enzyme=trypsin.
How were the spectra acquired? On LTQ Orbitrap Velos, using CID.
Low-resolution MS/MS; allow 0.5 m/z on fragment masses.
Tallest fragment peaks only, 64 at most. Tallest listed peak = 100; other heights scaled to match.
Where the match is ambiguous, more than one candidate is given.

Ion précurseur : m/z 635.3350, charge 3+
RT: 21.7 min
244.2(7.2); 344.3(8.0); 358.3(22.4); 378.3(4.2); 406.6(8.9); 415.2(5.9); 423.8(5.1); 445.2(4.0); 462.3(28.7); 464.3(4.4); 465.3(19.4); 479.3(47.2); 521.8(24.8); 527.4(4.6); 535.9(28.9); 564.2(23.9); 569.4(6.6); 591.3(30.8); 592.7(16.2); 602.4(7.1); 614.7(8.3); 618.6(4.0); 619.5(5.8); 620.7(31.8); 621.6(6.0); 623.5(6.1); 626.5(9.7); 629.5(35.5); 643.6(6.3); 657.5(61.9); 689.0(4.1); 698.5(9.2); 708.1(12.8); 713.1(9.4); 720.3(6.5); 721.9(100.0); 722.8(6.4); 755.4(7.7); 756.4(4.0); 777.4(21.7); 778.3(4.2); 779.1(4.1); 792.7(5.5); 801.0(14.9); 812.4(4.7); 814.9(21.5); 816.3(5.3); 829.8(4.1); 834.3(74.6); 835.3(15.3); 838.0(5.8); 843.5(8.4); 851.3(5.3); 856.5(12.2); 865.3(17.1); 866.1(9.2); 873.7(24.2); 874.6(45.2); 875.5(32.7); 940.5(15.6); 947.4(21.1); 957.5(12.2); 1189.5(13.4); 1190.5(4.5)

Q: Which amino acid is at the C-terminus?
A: That is arginine (R).

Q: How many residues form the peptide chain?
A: Length: 15 residues.

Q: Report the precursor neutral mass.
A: (m/z − 1.00728) × 3 = 1902.983 Da.

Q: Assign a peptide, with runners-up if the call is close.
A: (tmt)-TRVEGGQLGGEEWTR, firm

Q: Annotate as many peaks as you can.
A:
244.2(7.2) b2^2; 344.3(8.0) unknown; 358.3(22.4) b4^2; 378.3(4.2) unknown; 406.6(8.9) unknown; 415.2(5.9) b6^2; 423.8(5.1) unknown; 445.2(4.0) y3-17; 462.3(28.7) y3; 464.3(4.4) unknown; 465.3(19.4) y8-18^2; 479.3(47.2) b7^2; 521.8(24.8) unknown; 527.4(4.6) unknown; 535.9(28.9) b8^2; 564.2(23.9) b9^2; 569.4(6.6) b3-17; 591.3(30.8) y4; 592.7(16.2) b10^2; 602.4(7.1) unknown; 614.7(8.3) unknown; 618.6(4.0) unknown; 619.5(5.8) unknown; 620.7(31.8) unknown; 621.6(6.0) unknown; 623.5(6.1) unknown; 626.5(9.7) unknown; 629.5(35.5) parent-18^3; 643.6(6.3) unknown; 657.5(61.9) b11^2; 689.0(4.1) unknown; 698.5(9.2) unknown; 708.1(12.8) unknown; 713.1(9.4) unknown; 720.3(6.5) y5; 721.9(100.0) b12^2; 722.8(6.4) unknown; 755.4(7.7) b5-17; 756.4(4.0) b5-17+i; 777.4(21.7) y6; 778.3(4.2) y6+i; 779.1(4.1) unknown; 792.7(5.5) unknown; 801.0(14.9) unknown; 812.4(4.7) b6-17; 814.9(21.5) b13^2; 816.3(5.3) unknown; 829.8(4.1) unknown; 834.3(74.6) y7; 835.3(15.3) y7+i; 838.0(5.8) unknown; 843.5(8.4) unknown; 851.3(5.3) unknown; 856.5(12.2) b14-18^2; 865.3(17.1) b14^2; 866.1(9.2) unknown; 873.7(24.2) unknown; 874.6(45.2) unknown; 875.5(32.7) unknown; 940.5(15.6) b7-17; 947.4(21.1) y8; 957.5(12.2) b7; 1189.5(13.4) y11; 1190.5(4.5) y11+i

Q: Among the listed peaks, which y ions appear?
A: y3, y4, y5, y6, y7, y8 and y11.

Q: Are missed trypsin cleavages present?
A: n = 1; after R2.